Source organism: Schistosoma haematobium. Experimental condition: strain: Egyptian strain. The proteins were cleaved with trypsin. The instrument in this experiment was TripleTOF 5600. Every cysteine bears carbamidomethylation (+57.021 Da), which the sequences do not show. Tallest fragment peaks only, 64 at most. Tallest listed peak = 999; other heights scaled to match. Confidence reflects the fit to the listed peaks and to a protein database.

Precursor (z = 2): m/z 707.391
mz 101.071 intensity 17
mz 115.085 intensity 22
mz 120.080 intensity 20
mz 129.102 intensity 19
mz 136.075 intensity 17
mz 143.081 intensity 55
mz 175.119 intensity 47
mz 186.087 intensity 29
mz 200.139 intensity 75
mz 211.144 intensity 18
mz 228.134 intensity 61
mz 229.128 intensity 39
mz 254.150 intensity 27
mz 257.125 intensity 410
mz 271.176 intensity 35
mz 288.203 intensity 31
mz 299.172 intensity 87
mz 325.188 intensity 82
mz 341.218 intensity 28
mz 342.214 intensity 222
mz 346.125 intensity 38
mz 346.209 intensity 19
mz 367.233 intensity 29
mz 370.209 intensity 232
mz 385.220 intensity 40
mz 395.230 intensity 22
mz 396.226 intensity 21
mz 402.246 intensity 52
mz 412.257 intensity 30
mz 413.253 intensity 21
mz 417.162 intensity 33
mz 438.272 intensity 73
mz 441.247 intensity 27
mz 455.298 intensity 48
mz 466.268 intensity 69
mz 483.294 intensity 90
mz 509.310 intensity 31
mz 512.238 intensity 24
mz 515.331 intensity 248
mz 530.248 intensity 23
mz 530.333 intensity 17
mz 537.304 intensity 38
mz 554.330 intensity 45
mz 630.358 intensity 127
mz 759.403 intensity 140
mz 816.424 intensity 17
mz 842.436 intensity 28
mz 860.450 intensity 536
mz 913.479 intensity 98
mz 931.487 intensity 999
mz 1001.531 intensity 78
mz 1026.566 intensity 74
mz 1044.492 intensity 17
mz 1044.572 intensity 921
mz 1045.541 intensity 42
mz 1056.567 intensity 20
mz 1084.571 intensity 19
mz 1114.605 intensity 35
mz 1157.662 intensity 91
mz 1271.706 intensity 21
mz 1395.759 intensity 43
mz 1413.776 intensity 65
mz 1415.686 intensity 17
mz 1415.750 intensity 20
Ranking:
  AANILATEDINIR (99%)
Modifications: none | Cleavages seen: 11 of 12 | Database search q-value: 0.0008 | Protein: transketolase (MS3_00001994, A0A922LYI8) | Position in protein: 518-530 | Precursor neutral mass: 1412.767 Da | Order not shown by the fragments: none
Ions assigned:
mz 101.071 intensity 17 "?"
mz 115.085 intensity 22 "a2"
mz 120.080 intensity 20 "?"
mz 129.102 intensity 19 "?"
mz 136.075 intensity 17 "?"
mz 143.081 intensity 55 "b2"
mz 175.119 intensity 47 "y1"
mz 186.087 intensity 29 "internal-AN"
mz 200.139 intensity 75 "internal-NI-CO"
mz 211.144 intensity 18 "?"
mz 228.134 intensity 61 "internal-NI"
mz 229.128 intensity 39 "a3"
mz 254.150 intensity 27 "?"
mz 257.125 intensity 410 "b3"
mz 271.176 intensity 35 "y2-NH3"
mz 288.203 intensity 31 "y2"
mz 299.172 intensity 87 "internal-ANI"
mz 325.188 intensity 82 "?"
mz 341.218 intensity 28 "internal-NIL"
mz 342.214 intensity 222 "a4"
mz 346.125 intensity 38 "internal-TED"
mz 346.209 intensity 19 "?"
mz 367.233 intensity 29 "?"
mz 370.209 intensity 232 "b4"
mz 385.220 intensity 40 "y3-NH3"
mz 395.230 intensity 22 "?"
mz 396.226 intensity 21 "?"
mz 402.246 intensity 52 "y3"
mz 412.257 intensity 30 "internal-ANIL"
mz 413.253 intensity 21 "?"
mz 417.162 intensity 33 "internal-ATED"
mz 438.272 intensity 73 "?"
mz 441.247 intensity 27 "?"
mz 455.298 intensity 48 "a5"
mz 466.268 intensity 69 "b5-NH3"
mz 483.294 intensity 90 "b5"
mz 509.310 intensity 31 "?"
mz 512.238 intensity 24 "?"
mz 515.331 intensity 248 "y4"
mz 530.248 intensity 23 "?"
mz 530.333 intensity 17 "?"
mz 537.304 intensity 38 "b6-NH3"
mz 554.330 intensity 45 "b6"
mz 630.358 intensity 127 "y5"
mz 759.403 intensity 140 "y6"
mz 816.424 intensity 17 "?"
mz 842.436 intensity 28 "y7-H2O"
mz 860.450 intensity 536 "y7"
mz 913.479 intensity 98 "y8-H2O"
mz 931.487 intensity 999 "y8"
mz 1001.531 intensity 78 "?"
mz 1026.566 intensity 74 "y9-H2O"
mz 1044.492 intensity 17 "?"
mz 1044.572 intensity 921 "y9"
mz 1045.541 intensity 42 "?"
mz 1056.567 intensity 20 "?"
mz 1084.571 intensity 19 "?"
mz 1114.605 intensity 35 "?"
mz 1157.662 intensity 91 "y10"
mz 1271.706 intensity 21 "y11"
mz 1395.759 intensity 43 "?"
mz 1413.776 intensity 65 "precursor"
mz 1415.686 intensity 17 "?"
mz 1415.750 intensity 20 "?"